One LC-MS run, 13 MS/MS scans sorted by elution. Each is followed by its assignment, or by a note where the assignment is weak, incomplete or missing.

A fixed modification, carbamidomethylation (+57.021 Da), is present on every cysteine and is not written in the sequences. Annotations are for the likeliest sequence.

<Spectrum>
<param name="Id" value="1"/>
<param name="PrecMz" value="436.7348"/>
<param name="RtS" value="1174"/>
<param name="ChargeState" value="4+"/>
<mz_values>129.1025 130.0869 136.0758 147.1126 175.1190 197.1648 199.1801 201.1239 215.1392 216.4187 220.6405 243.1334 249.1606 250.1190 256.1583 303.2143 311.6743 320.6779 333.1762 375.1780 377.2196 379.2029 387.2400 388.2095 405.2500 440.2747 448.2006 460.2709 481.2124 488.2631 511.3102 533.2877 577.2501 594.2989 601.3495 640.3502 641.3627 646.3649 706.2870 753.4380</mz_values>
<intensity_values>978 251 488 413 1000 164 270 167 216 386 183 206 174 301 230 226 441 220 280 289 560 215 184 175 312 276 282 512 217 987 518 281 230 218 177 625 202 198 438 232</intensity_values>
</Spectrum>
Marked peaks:
175.1190: y1+
303.2143: y2+
440.2747: y3+
220.6405: y3++
511.3102: y4+
256.1583: y4++
640.3502: y5+
320.6779: y5++
753.4380: y6+
377.2196: y6++
405.2500: b3+
311.6743: y5-H2O++
387.2400: b3-H2O+
215.1392: int(IE-CO)
243.1334: int(IE)
136.0758: immonium Y
Call: KYIENDNLLEAHKR selected as M+1 (95%)
Modified residues: none | Species: Echinococcus multilocularis

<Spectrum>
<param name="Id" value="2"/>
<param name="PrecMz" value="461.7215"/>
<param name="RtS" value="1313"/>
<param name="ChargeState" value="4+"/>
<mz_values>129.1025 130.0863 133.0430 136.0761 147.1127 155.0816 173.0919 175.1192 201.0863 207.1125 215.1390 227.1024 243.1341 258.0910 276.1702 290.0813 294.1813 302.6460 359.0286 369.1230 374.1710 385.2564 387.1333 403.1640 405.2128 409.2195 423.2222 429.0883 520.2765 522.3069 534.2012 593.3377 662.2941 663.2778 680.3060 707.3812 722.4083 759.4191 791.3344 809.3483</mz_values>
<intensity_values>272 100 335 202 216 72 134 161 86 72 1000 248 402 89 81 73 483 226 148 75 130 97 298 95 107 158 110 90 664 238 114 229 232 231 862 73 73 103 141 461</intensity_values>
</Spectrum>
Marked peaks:
175.1192: y1+
385.2564: y3+
522.3069: y4+
707.3812: y6-NH3+
Call: SATEVAEGDMQTTHPIR selected as M+1 (45%)

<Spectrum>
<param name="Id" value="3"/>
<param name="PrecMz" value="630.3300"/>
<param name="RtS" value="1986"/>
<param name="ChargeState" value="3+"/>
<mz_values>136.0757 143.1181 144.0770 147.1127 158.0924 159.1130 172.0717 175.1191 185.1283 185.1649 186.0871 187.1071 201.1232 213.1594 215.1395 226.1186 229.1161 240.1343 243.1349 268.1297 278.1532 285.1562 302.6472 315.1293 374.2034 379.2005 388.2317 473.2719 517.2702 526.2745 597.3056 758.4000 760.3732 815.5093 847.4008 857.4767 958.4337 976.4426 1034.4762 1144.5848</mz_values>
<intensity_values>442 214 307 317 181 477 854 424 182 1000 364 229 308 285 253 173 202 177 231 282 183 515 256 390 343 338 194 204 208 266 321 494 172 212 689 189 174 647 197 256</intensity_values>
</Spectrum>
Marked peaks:
175.1191: y1+
388.2317: y4+
517.2702: y5+
1034.4762: y10+
187.1071: b2+
158.0924: y1-NH3+
159.1130: a2+
Call: SVQLAIEITSNSQEAAAR selected as M+1 (75%)

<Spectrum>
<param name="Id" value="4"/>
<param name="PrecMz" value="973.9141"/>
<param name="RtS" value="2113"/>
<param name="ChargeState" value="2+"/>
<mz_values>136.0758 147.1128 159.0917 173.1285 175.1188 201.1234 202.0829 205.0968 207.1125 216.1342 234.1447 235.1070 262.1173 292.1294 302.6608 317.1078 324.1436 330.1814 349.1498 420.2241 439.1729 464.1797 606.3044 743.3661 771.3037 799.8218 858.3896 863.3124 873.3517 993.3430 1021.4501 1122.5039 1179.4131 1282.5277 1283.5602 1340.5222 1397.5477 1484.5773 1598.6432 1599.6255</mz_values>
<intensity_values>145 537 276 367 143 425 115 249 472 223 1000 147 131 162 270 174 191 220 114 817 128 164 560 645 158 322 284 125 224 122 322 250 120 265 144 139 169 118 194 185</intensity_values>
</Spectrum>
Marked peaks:
147.1128: y1+
234.1447: y2+
420.2241: y3+
606.3044: y4+
743.3661: y5+
858.3896: y6+
1021.4501: y7+
1122.5039: y8+
1282.5277: y9+
1397.5477: y10+
1484.5773: y11+
771.3037: y12++
1598.6432: y13+
799.8218: y13++
873.3517: y14++
201.1234: b2+
1340.5222: b12+
216.1342: y2-H2O+
330.1814: b3-H2O+
173.1285: a2+
202.0829: int(GGS)
205.0968: int(FG)
207.1125: int(SF-CO)
235.1070: int(SF)
262.1173: int(FGG)
292.1294: int(SFG)
317.1078: int(GGSD)
324.1436: int(HW)
349.1498: int(SFGG)
439.1729: int(DHW)
136.0758: immonium Y
159.0917: immonium W
Call: LSFGGSDCTYDHWWSK selected as M+1 (99%)
Modified residues: only the fixed ones | Species: Echinococcus multilocularis

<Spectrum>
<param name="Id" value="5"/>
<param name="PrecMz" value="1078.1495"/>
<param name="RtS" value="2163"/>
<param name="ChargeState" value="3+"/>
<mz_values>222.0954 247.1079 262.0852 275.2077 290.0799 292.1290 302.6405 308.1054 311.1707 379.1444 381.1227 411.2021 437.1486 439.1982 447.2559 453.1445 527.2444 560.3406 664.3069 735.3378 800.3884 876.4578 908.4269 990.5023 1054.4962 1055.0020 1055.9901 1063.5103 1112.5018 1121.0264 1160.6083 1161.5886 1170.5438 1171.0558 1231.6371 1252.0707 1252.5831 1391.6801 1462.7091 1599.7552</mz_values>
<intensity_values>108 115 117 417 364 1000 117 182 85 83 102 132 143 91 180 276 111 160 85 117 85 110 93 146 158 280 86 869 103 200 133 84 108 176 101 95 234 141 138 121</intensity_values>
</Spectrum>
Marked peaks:
275.2077: y2+
447.2559: y4+
560.3406: y5+
876.4578: y8+
990.5023: y9+
1160.6083: y11+
1231.6371: y12+
1391.6801: y13+
1462.7091: y14+
1599.7552: y15+
800.3884: y15++
908.4269: y17++
1063.5103: y20++
1121.0264: y21++
1170.5438: y22++
292.1290: b3+
439.1982: b4+
1054.4962: y20-H2O++
1055.0020: y20-NH3++
1112.5018: y21-NH3++
411.2021: a4+
262.0852: int(CE-CO)
290.0799: int(CE)
308.1054: int(FC)
311.1707: int(PNV)
379.1444: int(AFC)
437.1486: int(FCE)
453.1445: int(CEY)
527.2444: int(PNVTD)
664.3069: int(PNVTDH)
1171.0558: y22++ iso1
Call: GYAFCEYVDPNVTDHACAGLNGMQLGDKK selected as M+2 (99%)
Modified residues: only the fixed ones | Species: Echinococcus multilocularis

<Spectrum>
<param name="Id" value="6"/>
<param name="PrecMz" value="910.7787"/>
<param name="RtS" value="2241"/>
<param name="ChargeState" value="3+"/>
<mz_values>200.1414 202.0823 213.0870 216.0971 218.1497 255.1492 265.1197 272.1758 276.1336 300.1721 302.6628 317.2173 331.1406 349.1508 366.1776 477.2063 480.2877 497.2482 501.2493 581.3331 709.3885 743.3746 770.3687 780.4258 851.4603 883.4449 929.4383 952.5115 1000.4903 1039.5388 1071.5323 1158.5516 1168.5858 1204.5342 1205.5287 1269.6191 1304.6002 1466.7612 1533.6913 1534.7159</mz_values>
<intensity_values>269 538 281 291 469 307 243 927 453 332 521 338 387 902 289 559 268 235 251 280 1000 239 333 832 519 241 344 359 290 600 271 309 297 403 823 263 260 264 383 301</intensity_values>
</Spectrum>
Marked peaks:
218.1497: y2+
317.2173: y3+
480.2877: y4+
581.3331: y5+
709.3885: y7+
780.4258: y8+
851.4603: y9+
952.5115: y10+
1039.5388: y11+
1168.5858: y12+
1269.6191: y13+
202.0823: b2+
349.1508: b3+
477.2063: b4+
200.1414: y2-H2O+
883.4449: y18-NH3++
331.1406: b3-H2O+
216.0971: int(NT)
265.1197: int(TY)
276.1336: int(FQ)
Call: NSFQPSNTAVAELTTESTAAGATYVAK selected as M+1 (80%); else NSFQPSN(+0.98)TAVAELTTESTAAGATYVAK (15%)
A deamidated peptide is hard to tell from a heavier isotope of the unmodified one.
Species: Echinococcus multilocularis

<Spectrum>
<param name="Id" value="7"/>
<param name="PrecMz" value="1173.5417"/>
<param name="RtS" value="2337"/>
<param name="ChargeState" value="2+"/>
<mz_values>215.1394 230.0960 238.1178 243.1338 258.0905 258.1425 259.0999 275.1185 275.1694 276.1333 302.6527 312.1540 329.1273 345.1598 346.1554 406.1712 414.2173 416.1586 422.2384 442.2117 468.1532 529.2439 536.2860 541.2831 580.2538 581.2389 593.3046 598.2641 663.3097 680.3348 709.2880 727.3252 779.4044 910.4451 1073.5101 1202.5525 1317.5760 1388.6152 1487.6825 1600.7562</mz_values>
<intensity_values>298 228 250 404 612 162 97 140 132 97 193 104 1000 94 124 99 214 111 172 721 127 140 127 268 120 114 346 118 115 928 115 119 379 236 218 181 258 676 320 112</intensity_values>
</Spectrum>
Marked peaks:
275.1694: y2+
422.2384: y3+
536.2860: y4+
593.3046: y5+
680.3348: y6+
779.4044: y7+
910.4451: y8+
1073.5101: y9+
1202.5525: y10+
1317.5760: y11+
1388.6152: y12+
1487.6825: y13+
1600.7562: y14+
243.1338: b2+
258.1425: y2-NH3+
663.3097: y6-NH3+
312.1540: b3-H2O+
215.1394: a2+
230.0960: int(PC-CO)
258.0905: int(PC)
276.1333: int(FQ)
329.1273: int(PCA)
345.1598: int(CAL)
406.1712: int(SGNF)
416.1586: int(SPCA)
442.2117: int(PCAL)
541.2831: int(PCALV)
Call: LESSPCALVADEYMVSGNFQK selected as M+1 (99%)
Modified residues: only the fixed ones | Species: Echinococcus multilocularis

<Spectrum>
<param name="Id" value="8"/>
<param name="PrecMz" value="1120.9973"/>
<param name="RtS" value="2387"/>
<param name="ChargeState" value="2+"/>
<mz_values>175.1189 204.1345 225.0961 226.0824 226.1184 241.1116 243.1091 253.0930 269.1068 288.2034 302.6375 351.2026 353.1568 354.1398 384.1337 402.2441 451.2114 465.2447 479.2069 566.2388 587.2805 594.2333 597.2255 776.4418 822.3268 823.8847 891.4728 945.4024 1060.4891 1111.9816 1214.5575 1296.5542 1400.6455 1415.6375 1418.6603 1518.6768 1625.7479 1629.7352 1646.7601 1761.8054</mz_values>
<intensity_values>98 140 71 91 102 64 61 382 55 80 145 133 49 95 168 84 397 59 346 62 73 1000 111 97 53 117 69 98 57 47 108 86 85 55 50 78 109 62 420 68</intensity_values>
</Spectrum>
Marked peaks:
175.1189: y1+
288.2034: y2+
402.2441: y3+
776.4418: y6+
891.4728: y7+
1214.5575: y9+
1400.6455: y10+
1625.7479: y12+
243.1091: b2+
225.0961: b2-H2O+
226.0824: b2-NH3+
353.1568: b3-H2O+
354.1398: b3-NH3+
597.2255: b5-H2O+
822.3268: b7-H2O+
1111.9816: prec-NH3++
Call: QNQEDPQWCYDNFINLR selected as M+1 (99%)
Modified residues: only the fixed ones | Species: Echinococcus multilocularis

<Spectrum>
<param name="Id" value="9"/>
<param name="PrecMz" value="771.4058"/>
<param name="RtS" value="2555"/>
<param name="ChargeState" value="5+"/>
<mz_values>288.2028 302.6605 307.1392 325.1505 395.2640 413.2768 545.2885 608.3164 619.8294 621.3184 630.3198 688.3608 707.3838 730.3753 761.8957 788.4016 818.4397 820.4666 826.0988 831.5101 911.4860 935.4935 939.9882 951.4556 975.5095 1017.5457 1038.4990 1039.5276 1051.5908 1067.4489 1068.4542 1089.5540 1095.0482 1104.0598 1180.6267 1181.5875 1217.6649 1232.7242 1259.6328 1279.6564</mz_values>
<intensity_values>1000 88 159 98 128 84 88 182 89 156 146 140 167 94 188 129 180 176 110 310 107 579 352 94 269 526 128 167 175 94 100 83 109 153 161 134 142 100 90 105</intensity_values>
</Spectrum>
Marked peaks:
288.2028: y2+
619.8294: y11++
688.3608: y12++
761.8957: y13++
818.4397: y14++
911.4860: y15++
939.9882: y16++
975.5095: y17++
1039.5276: y18++
1104.0598: y19++
788.4016: y21+++
826.0988: y22+++
608.3164: b6+
707.3838: b7+
820.4666: b8+
935.4935: b9+
1089.5540: b11+
545.2885: b11++
1095.0482: y19-H2O++
1279.6564: y23-NH3++
1259.6328: b13-H2O+
630.3198: b13-H2O++
Call: LNSHGVVLDPGSTVLGVEQAGWLFHSAVHSTRPDIR selected as M+1 (90%)
Modified residues: none | Species: Echinococcus multilocularis

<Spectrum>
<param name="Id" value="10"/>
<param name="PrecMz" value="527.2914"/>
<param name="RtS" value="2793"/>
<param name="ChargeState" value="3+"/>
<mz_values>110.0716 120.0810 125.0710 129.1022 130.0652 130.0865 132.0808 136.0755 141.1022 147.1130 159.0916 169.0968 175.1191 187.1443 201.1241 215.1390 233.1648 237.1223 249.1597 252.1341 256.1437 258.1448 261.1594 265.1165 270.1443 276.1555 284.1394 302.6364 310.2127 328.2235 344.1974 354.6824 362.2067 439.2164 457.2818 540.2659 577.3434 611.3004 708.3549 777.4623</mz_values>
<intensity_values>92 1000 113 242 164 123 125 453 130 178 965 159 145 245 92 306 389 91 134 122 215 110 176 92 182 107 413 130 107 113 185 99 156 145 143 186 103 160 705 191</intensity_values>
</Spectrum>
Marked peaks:
147.1130: y1+
276.1555: y2+
439.2164: y3+
540.2659: y4+
611.3004: y5+
708.3549: y6+
354.6824: y6++
261.1594: b2+
362.2067: b3+
129.1022: y1-H2O+
130.0865: y1-NH3+
258.1448: y2-H2O+
344.1974: b3-H2O+
457.2818: b4-H2O+
233.1648: a2+
141.1022: int(PA-CO)
169.0968: int(PA)
187.1443: int(LT-CO)
215.1390: int(LT)
237.1223: int(TY-CO)
252.1341: int(PAT-H2O)
256.1437: int(PW-CO)
265.1165: int(TY)
270.1443: int(PAT)
284.1394: int(PW)
310.2127: int(LTL-H2O)
328.2235: int(LTL)
120.0810: immonium F
136.0755: immonium Y
159.0916: immonium W
Call: FLTLLPWPATYEK selected as M+1 (99%)
Modified residues: none | Species: Echinococcus multilocularis

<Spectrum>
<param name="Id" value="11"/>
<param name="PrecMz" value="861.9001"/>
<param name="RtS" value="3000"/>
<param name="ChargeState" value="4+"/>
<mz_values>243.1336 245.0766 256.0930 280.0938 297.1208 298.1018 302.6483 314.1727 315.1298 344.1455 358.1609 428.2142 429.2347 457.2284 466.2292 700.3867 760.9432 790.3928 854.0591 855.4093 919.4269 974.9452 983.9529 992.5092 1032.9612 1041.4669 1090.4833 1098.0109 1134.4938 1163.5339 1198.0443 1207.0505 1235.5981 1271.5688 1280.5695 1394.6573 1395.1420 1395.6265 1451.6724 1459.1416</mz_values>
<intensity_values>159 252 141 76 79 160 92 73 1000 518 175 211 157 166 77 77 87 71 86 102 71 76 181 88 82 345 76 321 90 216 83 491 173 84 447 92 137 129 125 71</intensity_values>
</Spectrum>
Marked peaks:
466.2292: y4+
992.5092: y8+
1235.5981: y10+
1451.6724: y12+
790.3928: y13++
919.4269: y15++
983.9529: y16++
1041.4669: y17++
1098.0109: y18++
1163.5339: y19++
1207.0505: y20++
1280.5695: y21++
854.0591: y21+++
1394.6573: y23++
1459.1416: y24++
315.1298: b3+
428.2142: b4+
974.9452: y16-H2O++
1032.9612: y17-NH3++
1198.0443: y20-H2O++
1271.5688: y21-H2O++
297.1208: b3-H2O+
298.1018: b3-NH3+
243.1336: int(EI)
245.0766: int(ED)
314.1727: int(AEI)
344.1455: int(VED)
358.1609: int(EDI)
457.2284: int(IVED)
Call: NAEIVEDIFSMIDEEEKTDNELREQFGDK selected as M+1 (99%)
Modified residues: none | Species: Echinococcus multilocularis

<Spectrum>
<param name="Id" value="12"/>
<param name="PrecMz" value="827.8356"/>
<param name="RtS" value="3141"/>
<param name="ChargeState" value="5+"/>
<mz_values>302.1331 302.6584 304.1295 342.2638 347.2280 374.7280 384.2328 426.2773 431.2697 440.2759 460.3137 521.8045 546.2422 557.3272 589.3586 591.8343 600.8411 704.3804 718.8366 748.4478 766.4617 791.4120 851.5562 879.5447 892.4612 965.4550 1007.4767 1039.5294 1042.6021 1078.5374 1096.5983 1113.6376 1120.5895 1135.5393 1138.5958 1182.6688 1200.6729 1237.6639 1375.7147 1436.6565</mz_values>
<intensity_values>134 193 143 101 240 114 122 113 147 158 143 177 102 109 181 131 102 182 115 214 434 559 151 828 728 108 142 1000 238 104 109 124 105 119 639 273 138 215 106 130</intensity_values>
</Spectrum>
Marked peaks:
347.2280: y3+
460.3137: y4+
589.3586: y5+
704.3804: y6+
791.4120: y7+
892.4612: y8+
1039.5294: y9+
1138.5958: y10+
1237.6639: y11+
384.2328: b3+
766.4617: b7+
879.5447: b8+
440.2759: b8++
1042.6021: b9+
521.8045: b9++
1113.6376: b10+
557.3272: b10++
1200.6729: b11+
600.8411: b11++
1120.5895: y10-H2O+
748.4478: b7-H2O+
374.7280: b7-H2O++
431.2697: b8-H2O++
1182.6688: b11-H2O+
591.8343: b11-H2O++
302.1331: int(TEA)
Call: INRPIATLYASLGDDAIVHGLEQTEAFVVFTSDELLSK selected as M+2 (85%)
Modified residues: none | Species: Echinococcus multilocularis

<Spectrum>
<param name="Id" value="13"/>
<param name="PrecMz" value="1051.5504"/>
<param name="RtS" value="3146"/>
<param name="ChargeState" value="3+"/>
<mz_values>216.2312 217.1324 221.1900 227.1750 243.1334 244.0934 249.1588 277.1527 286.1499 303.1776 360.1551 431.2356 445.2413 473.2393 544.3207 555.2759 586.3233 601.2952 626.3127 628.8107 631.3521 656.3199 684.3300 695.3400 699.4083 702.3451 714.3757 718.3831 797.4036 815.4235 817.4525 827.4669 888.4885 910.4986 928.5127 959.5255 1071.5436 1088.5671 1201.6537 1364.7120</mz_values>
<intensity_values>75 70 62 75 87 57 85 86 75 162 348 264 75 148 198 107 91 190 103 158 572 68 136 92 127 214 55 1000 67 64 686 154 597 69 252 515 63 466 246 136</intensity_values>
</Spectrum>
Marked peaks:
303.1776: y2+
431.2356: y3+
544.3207: y4+
631.3521: y5+
718.3831: y6+
817.4525: y7+
888.4885: y8+
959.5255: y9+
1088.5671: y10+
1201.6537: y11+
1364.7120: y12+
227.1750: b2+
586.3233: b5+
699.4083: b6+
827.4669: b7+
928.5127: b8+
286.1499: y2-NH3+
1071.5436: y10-NH3+
910.4986: b8-H2O+
243.1334: int(LE)
244.0934: int(NE)
249.1588: int(YL-CO)
277.1527: int(YL)
360.1551: int(PFD)
473.2393: int(LPFD)
555.2759: int(PLTNE)
601.2952: int(PFDIQ)
626.3127: int(PLTNEA)
702.3451: int(PFDIQT)
Call: LLPFDIQTPLTNEASFYLEAAVSSLQQR selected as M+1 (98%)
Modified residues: none | Species: Echinococcus multilocularis

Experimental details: organism=Echinococcus multilocularis. Sample details: material: metacestode vesicle tissue; method: nanoLC C18, Q Exactive, data-dependent label-free. Proteolytic enzyme: trypsin. Fragmentation: HCD.